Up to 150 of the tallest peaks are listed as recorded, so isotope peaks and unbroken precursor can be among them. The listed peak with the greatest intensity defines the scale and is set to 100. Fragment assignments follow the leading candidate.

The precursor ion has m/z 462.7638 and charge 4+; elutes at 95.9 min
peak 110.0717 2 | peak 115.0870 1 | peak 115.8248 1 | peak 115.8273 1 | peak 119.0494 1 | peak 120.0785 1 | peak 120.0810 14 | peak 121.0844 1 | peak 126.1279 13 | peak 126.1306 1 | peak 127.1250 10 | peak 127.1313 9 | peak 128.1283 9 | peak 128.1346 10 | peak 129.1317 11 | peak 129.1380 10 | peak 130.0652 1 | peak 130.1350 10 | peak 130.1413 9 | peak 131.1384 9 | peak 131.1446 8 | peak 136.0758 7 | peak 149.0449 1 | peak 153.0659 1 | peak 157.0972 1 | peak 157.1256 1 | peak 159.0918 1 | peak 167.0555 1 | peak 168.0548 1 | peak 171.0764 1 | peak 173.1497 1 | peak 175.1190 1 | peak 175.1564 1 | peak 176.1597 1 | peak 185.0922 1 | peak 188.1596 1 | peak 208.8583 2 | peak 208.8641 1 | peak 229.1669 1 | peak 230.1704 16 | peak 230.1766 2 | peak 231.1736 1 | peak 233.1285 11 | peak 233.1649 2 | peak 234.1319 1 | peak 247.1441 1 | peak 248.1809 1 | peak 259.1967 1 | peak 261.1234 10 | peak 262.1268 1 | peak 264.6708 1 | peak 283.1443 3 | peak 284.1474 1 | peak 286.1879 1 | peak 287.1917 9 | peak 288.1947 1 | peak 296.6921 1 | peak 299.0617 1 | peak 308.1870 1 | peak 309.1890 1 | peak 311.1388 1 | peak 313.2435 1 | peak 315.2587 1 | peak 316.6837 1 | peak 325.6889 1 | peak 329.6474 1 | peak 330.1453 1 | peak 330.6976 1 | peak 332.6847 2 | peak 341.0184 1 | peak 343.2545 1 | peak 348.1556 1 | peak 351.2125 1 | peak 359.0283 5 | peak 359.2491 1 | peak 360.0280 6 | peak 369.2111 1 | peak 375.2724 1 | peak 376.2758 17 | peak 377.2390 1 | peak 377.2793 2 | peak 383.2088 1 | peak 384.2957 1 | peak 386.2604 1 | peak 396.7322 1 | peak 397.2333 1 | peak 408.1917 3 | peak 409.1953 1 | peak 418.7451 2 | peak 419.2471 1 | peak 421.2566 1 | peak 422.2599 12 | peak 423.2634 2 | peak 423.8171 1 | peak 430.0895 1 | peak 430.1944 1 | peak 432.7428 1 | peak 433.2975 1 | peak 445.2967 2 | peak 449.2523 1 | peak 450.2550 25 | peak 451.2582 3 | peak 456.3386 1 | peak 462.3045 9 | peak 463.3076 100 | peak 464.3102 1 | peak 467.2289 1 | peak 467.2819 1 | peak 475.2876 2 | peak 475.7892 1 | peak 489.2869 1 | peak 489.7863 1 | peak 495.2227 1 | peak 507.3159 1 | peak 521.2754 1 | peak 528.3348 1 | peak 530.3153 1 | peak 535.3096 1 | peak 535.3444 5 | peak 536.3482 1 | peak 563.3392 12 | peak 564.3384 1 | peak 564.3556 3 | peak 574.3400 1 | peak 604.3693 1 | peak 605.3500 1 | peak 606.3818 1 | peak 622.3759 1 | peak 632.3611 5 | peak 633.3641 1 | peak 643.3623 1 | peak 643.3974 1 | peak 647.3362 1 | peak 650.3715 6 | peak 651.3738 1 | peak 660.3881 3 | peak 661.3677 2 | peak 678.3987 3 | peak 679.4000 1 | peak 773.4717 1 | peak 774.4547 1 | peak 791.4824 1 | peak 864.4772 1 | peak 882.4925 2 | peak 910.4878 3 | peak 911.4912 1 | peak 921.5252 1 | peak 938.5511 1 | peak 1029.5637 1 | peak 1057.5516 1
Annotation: 376.2758 [y(1)], 564.3556 [y(3)], 678.3987 [y(4)], 791.4824 [y(5)], 938.5511 [y(6)], 287.1917 [b(1)], 450.2550 [b(2)], 563.3392 [b(3)], 650.3715 [b(4)], 910.4878 [b(6)], 1057.5516 [b(7)], 359.2491 [y(1)-NH3], 445.2967 [y(2)-H2O], 660.3881 [y(4)-H2O], 661.3677 [y(4)-NH3], 330.6976 [y(4)-H2O 2+], 773.4717 [y(5)-H2O], 774.4547 [y(5)-NH3], 921.5252 [y(6)-NH3], 632.3611 [b(4)-H2O], 259.1967 [a(1)], 422.2599 [a(2)], 535.3444 [a(3)], 622.3759 [a(4)], 882.4925 [a(6)], 1029.5637 [a(7)], 157.0972 [internal SP-CO], 185.0922 [internal SP], 233.1285 [internal PY-CO], 261.1234 [internal PY], 283.1443 [internal YF-CO], 311.1388 [internal YF], 330.1453 [internal SPY-H2O], 348.1556 [internal SPY], 408.1917 [internal PYF], 495.2227 [internal SPYF], 521.2754 [internal PYFI], 120.0810 [immonium F], 136.0758 [immonium Y], 230.1704 [whole tag], 126.1279 [tag reporter], 126.1306 [tag reporter], 127.1250 [tag reporter], 127.1313 [tag reporter], 128.1283 [tag reporter], 128.1346 [tag reporter], 129.1317 [tag reporter], 129.1380 [tag reporter], 130.1350 [tag reporter], 130.1413 [tag reporter], 131.1384 [tag reporter], 131.1446 [tag reporter], 121.0844 [immonium F isotope], 231.1736 [whole tag isotope], 234.1319 [internal PY-CO isotope], 262.1268 [internal PY isotope], 284.1474 [internal YF-CO isotope], 288.1947 [b(1) isotope], 377.2793 [y(1) isotope], 409.1953 [internal PYF isotope], 423.2634 [a(2) isotope], 451.2582 [b(2) isotope], 536.3482 [a(3) isotope], 564.3384 [b(3) isotope], 633.3641 [b(4)-H2O isotope], 651.3738 [b(4) isotope], 679.4000 [y(4) isotope], 911.4912 [b(6) isotope]
ID: [TMT6plex]-GYISPYFINTSK[TMT6plex]
Match probability: 0.99
Modified residues: a TMT 6/10/11-plex tag on the N-terminus and a TMT 6/10/11-plex tag on K12
Formula: C82[13C]8H136N16[15N]2O23
Precursor mass error: +1.4 ppm
Intensity explained: 63%
Bonds covered: 9 of 11
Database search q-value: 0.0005
Source protein: 60 kDa heat shock protein, mitochondrial (HSPD1, P10809)
Location: 222-233

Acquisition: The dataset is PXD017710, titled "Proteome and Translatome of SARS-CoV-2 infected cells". The sample was obtained from Homo sapiens. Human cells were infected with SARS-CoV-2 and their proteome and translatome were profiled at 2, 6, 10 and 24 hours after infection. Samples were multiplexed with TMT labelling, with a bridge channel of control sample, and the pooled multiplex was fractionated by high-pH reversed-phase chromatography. The sample: run type: fraction series; material: cells; fraction: 7. The protease used was trypsin. Spectra were recorded on Q Exactive HF using HCD fragmentation.